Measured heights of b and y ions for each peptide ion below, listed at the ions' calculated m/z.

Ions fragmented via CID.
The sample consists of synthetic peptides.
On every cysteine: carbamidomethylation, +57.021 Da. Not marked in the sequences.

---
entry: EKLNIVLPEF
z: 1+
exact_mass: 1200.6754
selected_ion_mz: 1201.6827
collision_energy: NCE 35
peakList:
- [1072.640, 2, "y9"]
- [1036.604, 16, "b9"]
- [944.545, 1, "y8"]
- [907.561, 2, "b8"]
- [831.461, 1, "y7"]
- [810.508, 100, "b7"]
- [717.418, 1, "y6"]
- [697.424, 17, "b6"]
- [604.334, 1, "y5"]
- [598.356, 8, "b5"]
- [505.266, 3, "y4"]
- [485.272, 1, "b4"]
- [392.182, 3, "y3"]
- [371.229, 6, "b3"]

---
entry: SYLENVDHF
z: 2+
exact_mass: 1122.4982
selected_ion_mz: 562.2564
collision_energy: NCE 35
peakList:
- [1036.473, 1, "y8"]
- [958.427, 22, "b8"]
- [873.410, 89, "y7"]
- [821.368, 5, "b7"]
- [760.326, 75, "y6"]
- [706.341, 25, "b6"]
- [631.283, 51, "y5"]
- [607.272, 8, "b5"]
- [517.241, 27, "y4"]
- [493.229, 26, "b4"]
- [479.717, 100, "b8^2"]
- [437.209, 50, "y7^2"]
- [418.172, 64, "y3"]
- [364.187, 29, "b3"]
- [316.145, 7, "y5^2"]
- [303.145, 7, "y2"]
- [259.124, 2, "y4^2"]
- [251.103, 41, "b2"]
- [166.086, 18, "y1"]

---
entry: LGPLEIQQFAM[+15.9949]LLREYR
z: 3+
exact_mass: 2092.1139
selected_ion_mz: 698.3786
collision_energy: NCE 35
peakList:
- [1470.802, 1, "b13"]
- [1470.752, 1, "y11"]
- [1244.634, 1, "b11"]
- [1097.599, 1, "b10"]
- [1026.562, 1, "b9"]
- [996.530, 1, "y7"]
- [962.011, 38, "y15^2"]
- [960.008, 1, "b16^2"]
- [913.485, 28, "y14^2"]
- [879.493, 6, "b8"]
- [878.477, 19, "b15^2"]
- [856.943, 100, "y13^2"]
- [849.494, 1, "y6"]
- [813.955, 2, "b14^2"]
- [792.422, 71, "y12^2"]
- [751.435, 2, "b7"]
- [736.410, 44, "y5"]
- [735.880, 44, "y11^2"]
- [671.850, 19, "y10^2"]
- [623.376, 9, "b6"]
- [623.326, 9, "y4"]
- [607.821, 9, "y9^2"]
- [534.287, 3, "y8^2"]
- [510.292, 9, "b5"]
- [498.768, 2, "y7^2"]
- [467.225, 1, "y3"]
- [425.251, 2, "y6^2"]
- [381.250, 6, "b4"]
- [368.709, 2, "y5^2"]
- [338.182, 13, "y2"]
- [312.167, 1, "y4^2"]
- [268.166, 3, "b3"]

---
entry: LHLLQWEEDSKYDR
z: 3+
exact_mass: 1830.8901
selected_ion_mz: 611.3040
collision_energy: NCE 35
peakList:
- [1468.670, 1, "y11"]
- [1355.586, 1, "y10"]
- [1251.600, 1, "b10"]
- [1227.528, 1, "y9"]
- [1164.568, 2, "b9"]
- [1049.542, 1, "b8"]
- [1041.448, 2, "y8"]
- [920.499, 2, "b7"]
- [912.406, 3, "y7"]
- [859.910, 2, "y13^2"]
- [829.396, 15, "b13^2"]
- [791.456, 100, "b6"]
- [791.381, 100, "y12^2"]
- [783.363, 4, "y6"]
- [771.883, 1, "b12^2"]
- [734.839, 29, "y11^2"]
- [690.351, 1, "b11^2"]
- [678.297, 9, "y10^2"]
- [668.336, 3, "y5"]
- [626.304, 1, "b10^2"]
- [614.267, 1, "y9^2"]
- [605.377, 5, "b5"]
- [582.788, 3, "b9^2"]
- [581.304, 3, "y4"]
- [521.228, 1, "y8^2"]
- [477.318, 2, "b4"]
- [460.753, 1, "b7^2"]
- [456.707, 4, "y7^2"]
- [453.209, 6, "y3"]
- [396.232, 1, "b6^2"]
- [392.185, 2, "y6^2"]
- [364.234, 10, "b3"]
- [334.672, 5, "y5^2"]
- [303.192, 1, "b5^2"]
- [291.156, 1, "y4^2"]
- [290.146, 1, "y2"]
- [251.150, 16, "b2"]
- [239.163, 1, "b4^2"]
- [227.108, 1, "y3^2"]
- [175.119, 2, "y1"]

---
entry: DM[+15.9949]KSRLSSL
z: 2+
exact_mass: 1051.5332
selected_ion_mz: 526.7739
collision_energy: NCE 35
peakList:
- [921.446, 1, "b8"]
- [834.414, 2, "b7"]
- [790.478, 14, "y7"]
- [747.382, 3, "b6"]
- [662.383, 15, "y6"]
- [634.298, 3, "b5"]
- [575.351, 3, "y5"]
- [478.197, 1, "b4"]
- [469.260, 100, "y8^2"]
- [461.227, 8, "b8^2"]
- [419.250, 1, "y4"]
- [417.711, 5, "b7^2"]
- [395.743, 7, "y7^2"]
- [391.165, 1, "b3"]
- [374.195, 1, "b6^2"]
- [306.166, 1, "y3"]
- [288.179, 1, "y5^2"]
- [263.070, 5, "b2"]
- [219.134, 4, "y2"]

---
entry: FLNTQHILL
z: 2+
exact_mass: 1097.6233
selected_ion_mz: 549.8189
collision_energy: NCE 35
peakList:
- [967.536, 35, "b8"]
- [951.562, 4, "y8"]
- [854.452, 69, "b7"]
- [838.478, 91, "y7"]
- [741.368, 14, "b6"]
- [724.435, 22, "y6"]
- [623.388, 7, "y5"]
- [604.309, 6, "b5"]
- [495.329, 16, "y4"]
- [484.272, 100, "b8^2"]
- [427.730, 31, "b7^2"]
- [419.743, 20, "y7^2"]
- [375.203, 11, "b3"]
- [371.188, 2, "b6^2"]
- [358.270, 2, "y3"]
- [312.197, 1, "y5^2"]
- [261.160, 31, "b2"]
- [248.168, 1, "y4^2"]
- [245.186, 22, "y2"]

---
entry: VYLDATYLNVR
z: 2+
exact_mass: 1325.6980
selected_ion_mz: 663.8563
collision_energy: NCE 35
peakList:
- [1227.637, 2, "y10"]
- [1152.594, 8, "b10"]
- [1064.573, 100, "y9"]
- [1053.525, 8, "b9"]
- [951.489, 94, "y8"]
- [939.482, 19, "b8"]
- [836.462, 49, "y7"]
- [826.398, 23, "b7"]
- [765.425, 85, "y6"]
- [664.378, 1, "y5"]
- [614.322, 8, "y10^2"]
- [562.287, 24, "b5"]
- [532.790, 26, "y9^2"]
- [501.314, 60, "y4"]
- [491.250, 20, "b4"]
- [476.248, 1, "y8^2"]
- [418.735, 1, "y7^2"]
- [388.230, 40, "y3"]
- [383.216, 1, "y6^2"]
- [376.223, 16, "b3"]
- [274.187, 9, "y2"]
- [263.139, 42, "b2"]

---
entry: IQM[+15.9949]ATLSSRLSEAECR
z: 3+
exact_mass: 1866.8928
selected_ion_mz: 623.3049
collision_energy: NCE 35
peakList:
- [1204.635, 1, "b11"]
- [1117.603, 1, "b10"]
- [1020.489, 1, "y8"]
- [1004.519, 3, "b9"]
- [877.912, 4, "y15^2"]
- [864.388, 2, "y7"]
- [848.418, 1, "b8"]
- [847.398, 1, "b15^2"]
- [813.882, 100, "y14^2"]
- [767.383, 2, "b14^2"]
- [761.386, 1, "b7"]
- [751.304, 4, "y6"]
- [740.365, 22, "y13^2"]
- [704.846, 10, "y12^2"]
- [674.354, 2, "b6"]
- [667.343, 1, "b12^2"]
- [664.272, 3, "y5"]
- [654.322, 10, "y11^2"]
- [602.821, 11, "b11^2"]
- [597.780, 14, "y10^2"]
- [561.270, 2, "b5"]
- [559.305, 3, "b10^2"]
- [554.264, 4, "y9^2"]
- [535.229, 3, "y4"]
- [510.748, 4, "y8^2"]
- [502.763, 6, "b9^2"]
- [464.192, 1, "y3"]
- [460.222, 1, "b4"]
- [389.185, 3, "b3"]
- [376.156, 1, "y6^2"]
- [335.150, 3, "y2"]
- [268.118, 1, "y4^2"]
- [242.150, 9, "b2"]